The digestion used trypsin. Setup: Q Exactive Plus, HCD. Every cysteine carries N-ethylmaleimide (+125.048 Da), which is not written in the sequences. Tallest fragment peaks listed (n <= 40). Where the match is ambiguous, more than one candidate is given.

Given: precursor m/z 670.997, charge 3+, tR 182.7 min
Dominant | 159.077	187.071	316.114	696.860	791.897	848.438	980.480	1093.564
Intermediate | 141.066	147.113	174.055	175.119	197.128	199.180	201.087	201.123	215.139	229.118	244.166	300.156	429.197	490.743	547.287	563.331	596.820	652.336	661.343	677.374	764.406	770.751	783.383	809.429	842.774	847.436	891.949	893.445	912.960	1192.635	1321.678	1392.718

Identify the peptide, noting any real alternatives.
DAELW(+3.99)AEVLSESNPYKR
Assignment confidence: highly likely, 90%

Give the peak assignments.
187.071 b2; 159.077 a2; 316.114 b3; 791.897 y13 2+; 696.860 y12 2+; 848.438 y14 2+; 980.480 y8; 1093.564 y9; 912.960 y15 2+; 764.406 y6; 175.119 y1; 661.343 y11 2+; 596.820 y10 2+; 893.445 y7; 547.287 y9 2+; 783.383 y13-NH3 2+; 201.123 int LS; 563.331 y4; 201.087 int AE; 1192.635 y10; 490.743 y8 2+; 1392.718 y12; 300.156 int AEV; 229.118 int EV; 652.336 y11-H2O 2+; 1321.678 y11; 429.197 b4; 677.374 y5

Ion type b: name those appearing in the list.
b2, b3 and b4.

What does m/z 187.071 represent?
At m/z 187.071 the ion is b2, which denotes the first 2 residues (DA), charge 1+.

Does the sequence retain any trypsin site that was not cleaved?
Total missed: 1 (after K16).